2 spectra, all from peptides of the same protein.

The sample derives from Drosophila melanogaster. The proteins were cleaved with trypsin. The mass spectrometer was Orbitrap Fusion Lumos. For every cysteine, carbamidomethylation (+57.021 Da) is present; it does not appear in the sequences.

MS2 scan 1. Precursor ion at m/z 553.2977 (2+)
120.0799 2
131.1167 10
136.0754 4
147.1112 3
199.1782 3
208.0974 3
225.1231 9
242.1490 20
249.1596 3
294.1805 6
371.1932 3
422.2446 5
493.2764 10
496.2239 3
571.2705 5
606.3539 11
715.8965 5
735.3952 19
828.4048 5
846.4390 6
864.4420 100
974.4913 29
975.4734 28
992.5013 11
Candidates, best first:
#1 LQEELAQFK (high)
Interpreted peaks:
147.1112: y(1) +K
294.1805: y(2) +F
422.2446: y(3) +Q
493.2764: y(4) +A
606.3539: y(5) +L
735.3952: y(6) +E
864.4420: y(7) +E
992.5013: y(8) +Q
242.1490: b(2) +LQ
371.1932: b(3) +E
846.4390: y(7)-H2O
974.4913: y(8)-H2O
975.4734: y(8)-NH3
225.1231: b(2)-NH3
120.0799: immonium F

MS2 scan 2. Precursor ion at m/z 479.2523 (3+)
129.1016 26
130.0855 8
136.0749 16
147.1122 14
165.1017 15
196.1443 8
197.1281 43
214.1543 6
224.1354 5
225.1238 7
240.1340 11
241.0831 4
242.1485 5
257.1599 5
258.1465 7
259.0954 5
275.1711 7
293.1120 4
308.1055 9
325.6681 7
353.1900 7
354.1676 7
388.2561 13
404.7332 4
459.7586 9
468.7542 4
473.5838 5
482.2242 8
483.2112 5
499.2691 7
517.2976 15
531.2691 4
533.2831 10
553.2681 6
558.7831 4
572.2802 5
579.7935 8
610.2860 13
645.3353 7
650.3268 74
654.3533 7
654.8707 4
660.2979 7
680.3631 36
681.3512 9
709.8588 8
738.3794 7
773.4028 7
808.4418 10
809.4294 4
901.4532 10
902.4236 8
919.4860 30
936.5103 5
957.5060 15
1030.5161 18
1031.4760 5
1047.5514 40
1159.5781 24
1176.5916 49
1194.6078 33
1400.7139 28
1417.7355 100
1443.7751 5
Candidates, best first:
#1 QLEEQKYELQK (high)
Interpreted peaks:
147.1122: y(1) +K
275.1711: y(2) +Q
388.2561: y(3) +L
517.2976: y(4) +E
680.3631: y(5) +Y
808.4418: y(6) +K
404.7332: y(6)++
936.5103: y(7) +Q
468.7542: y(7)++
533.2831: y(8)++ +E
1194.6078: y(9) +E
654.3533: y(10)++ +L
242.1485: b(2) +QL
129.1016: y(1)-H2O
130.0855: y(1)-NH3
257.1599: y(2)-H2O
258.1465: y(2)-NH3
919.4860: y(7)-NH3
459.7586: y(7)-H2O++
1047.5514: y(8)-H2O
1176.5916: y(9)-H2O
645.3353: y(10)-H2O++
224.1354: b(2)-H2O
225.1238: b(2)-NH3
354.1676: b(3)-NH3
482.2242: b(4)-H2O
483.2112: b(4)-NH3
610.2860: b(5)-H2O
738.3794: b(6)-H2O
901.4532: b(7)-H2O
902.4236: b(7)-NH3
1031.4760: b(8)-NH3
572.2802: b(9)-H2O++
214.1543: a(2)
473.5838: prec-NH3+++
293.1120: internal-YE
136.0749: immonium Y

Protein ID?
E3 ubiquitin-protein ligase Bre1 (Bre1, Q9VRP9).

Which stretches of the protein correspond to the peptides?
QLEEQKYELQK (751-761), LQEELAQFK (950-958).

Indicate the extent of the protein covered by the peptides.
The peptides cover 20 of the 1044 residues, i.e. 2%.